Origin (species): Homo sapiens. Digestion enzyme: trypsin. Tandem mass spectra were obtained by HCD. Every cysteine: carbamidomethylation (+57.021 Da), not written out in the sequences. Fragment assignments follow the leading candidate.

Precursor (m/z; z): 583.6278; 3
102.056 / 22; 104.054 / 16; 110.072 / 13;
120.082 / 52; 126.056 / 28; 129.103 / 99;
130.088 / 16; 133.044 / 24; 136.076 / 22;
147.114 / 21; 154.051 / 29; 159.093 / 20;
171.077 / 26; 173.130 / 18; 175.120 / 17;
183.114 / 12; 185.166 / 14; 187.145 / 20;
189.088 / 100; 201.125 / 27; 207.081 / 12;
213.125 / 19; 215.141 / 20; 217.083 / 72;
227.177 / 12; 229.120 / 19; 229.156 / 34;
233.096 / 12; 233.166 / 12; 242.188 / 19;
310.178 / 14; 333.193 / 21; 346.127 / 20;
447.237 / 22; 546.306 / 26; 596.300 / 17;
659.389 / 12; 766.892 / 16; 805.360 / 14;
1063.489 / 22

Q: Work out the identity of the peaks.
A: a2 (189.09), y1-H2O (129.10), b2 (217.08), y4 (546.31), Imm-C(cam) (133.04), y8 (1063.49), Imm-E (102.06), y3 (447.24), y1 (147.11), y2 (333.19), Imm-W (159.09), b3 (346.13), y9 2+ (596.30), y12 2+ (766.89), y1-NH3 (130.09), y5 (659.39)

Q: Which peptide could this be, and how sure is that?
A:
1) SEEVLKN[Deamidated]CEIVNWK [0.99]

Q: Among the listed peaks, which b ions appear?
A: b2 and b3.

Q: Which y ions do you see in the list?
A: y1, y2, y3, y4, y5, y8, y9 and y12.